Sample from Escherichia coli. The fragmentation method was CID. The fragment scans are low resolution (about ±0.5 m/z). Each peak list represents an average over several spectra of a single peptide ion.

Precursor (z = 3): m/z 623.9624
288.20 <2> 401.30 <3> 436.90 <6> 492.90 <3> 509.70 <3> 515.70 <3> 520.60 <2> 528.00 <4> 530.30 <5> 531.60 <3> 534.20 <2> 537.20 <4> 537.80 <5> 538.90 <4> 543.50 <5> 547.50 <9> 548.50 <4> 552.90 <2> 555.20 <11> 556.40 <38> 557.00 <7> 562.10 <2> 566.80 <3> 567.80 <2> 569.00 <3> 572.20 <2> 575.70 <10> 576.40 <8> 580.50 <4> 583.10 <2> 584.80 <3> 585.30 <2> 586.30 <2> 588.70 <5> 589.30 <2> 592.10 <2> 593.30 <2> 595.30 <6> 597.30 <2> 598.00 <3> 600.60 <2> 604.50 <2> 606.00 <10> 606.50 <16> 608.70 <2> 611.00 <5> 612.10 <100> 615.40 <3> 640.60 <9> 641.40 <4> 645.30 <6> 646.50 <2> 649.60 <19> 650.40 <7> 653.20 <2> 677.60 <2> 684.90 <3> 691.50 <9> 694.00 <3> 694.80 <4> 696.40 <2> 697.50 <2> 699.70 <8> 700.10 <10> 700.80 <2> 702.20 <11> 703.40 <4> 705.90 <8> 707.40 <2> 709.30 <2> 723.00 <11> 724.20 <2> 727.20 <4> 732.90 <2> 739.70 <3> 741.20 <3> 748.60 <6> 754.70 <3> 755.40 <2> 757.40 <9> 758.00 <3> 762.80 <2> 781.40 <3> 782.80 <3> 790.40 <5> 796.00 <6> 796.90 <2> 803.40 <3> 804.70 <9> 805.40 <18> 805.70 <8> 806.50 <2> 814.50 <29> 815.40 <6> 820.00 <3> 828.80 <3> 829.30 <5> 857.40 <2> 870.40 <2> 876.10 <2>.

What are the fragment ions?
288.20 y(2) +LR, 401.30 y(3) +I, 530.30 y(4) +E, 645.30 y(5) +D, 702.20 y(6) +G, 803.40 y(7) +T, 556.40 y(10)²⁺ +GHN, 649.60 y(11)²⁺ +W, 700.10 y(12)²⁺ +T, 757.40 y(13)²⁺ +D, 814.50 y(14)²⁺ +N, 547.50 y(10)-H2O²⁺, 805.40 y(14)-H2O²⁺, 555.20 b(5)-H2O

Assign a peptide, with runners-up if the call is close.
EINDTWGHNTGDEILR
Confidence in the match: 99%

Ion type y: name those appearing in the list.
y2, y3, y4, y5, y6, y7, y10, y11, y12, y13 and y14.

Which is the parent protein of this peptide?
Diguanylate cyclase DosC (dosC, P0AA89), residues 339 to 354.

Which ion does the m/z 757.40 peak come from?
You are looking at y(13)²⁺ at m/z 757.40, which corresponds to the last 13 residues (DTWGHNTGDEILR), charge 2+.